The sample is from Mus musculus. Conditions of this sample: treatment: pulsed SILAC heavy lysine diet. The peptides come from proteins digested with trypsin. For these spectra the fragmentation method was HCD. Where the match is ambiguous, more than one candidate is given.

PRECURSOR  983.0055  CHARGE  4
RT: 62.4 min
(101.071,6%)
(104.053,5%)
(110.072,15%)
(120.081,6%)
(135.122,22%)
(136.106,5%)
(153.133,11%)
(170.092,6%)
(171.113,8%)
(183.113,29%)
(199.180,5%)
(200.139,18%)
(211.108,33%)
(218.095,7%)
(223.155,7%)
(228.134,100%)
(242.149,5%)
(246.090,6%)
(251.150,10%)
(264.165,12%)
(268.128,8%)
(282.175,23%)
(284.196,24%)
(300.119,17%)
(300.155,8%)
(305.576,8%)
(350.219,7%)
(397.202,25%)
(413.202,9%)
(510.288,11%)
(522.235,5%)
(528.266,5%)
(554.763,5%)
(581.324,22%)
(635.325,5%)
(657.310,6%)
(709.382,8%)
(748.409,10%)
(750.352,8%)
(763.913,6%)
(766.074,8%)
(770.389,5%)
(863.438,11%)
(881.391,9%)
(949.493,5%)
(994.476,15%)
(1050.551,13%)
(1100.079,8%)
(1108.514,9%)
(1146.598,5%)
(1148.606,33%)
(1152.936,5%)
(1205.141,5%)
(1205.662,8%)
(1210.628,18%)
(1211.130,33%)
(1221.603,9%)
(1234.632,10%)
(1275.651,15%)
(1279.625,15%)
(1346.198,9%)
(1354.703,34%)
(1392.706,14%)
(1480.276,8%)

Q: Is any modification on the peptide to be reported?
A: Affirmative: a heavy SILAC label on K23 and a heavy SILAC label on K35.

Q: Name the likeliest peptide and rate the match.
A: LNMDGNNLVHIPSDLPSTLEELK(+6.02)INDNNLQAIDEK(+6.02) - 0.99

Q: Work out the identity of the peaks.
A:
101.071  imm Q
104.053  imm M
110.072  imm H
135.122  y1-H2O
136.106  y1-NH3
153.133  y1
200.139  a2
211.108  b2-NH3
218.095  internal-NM-CO
223.155  internal-HI-CO
228.134  b2
242.149  internal-LQ
246.090  internal-NM
251.150  internal-HI
264.165  y2-H2O
282.175  y2
300.119  internal-PSD
300.155  internal-AID
350.219  internal-LVH
397.202  y3
413.202  internal-IPSD
510.288  y4
528.266  internal-PSTLE
554.763  b10(2+)
581.324  y5
657.310  internal-PSTLEE
709.382  y6
763.913  y13(2+)
766.074  y20(3+)
949.493  y16(2+)
1050.551  y9
1100.079  y19(2+)
1108.514  b10
1148.606  y20(2+)
1205.141  y21(2+)
1221.603  b11
1234.632  y33(3+)
1279.625  y11
1346.198  y24-NH3(2+)
1354.703  y24(2+)
1392.706  y12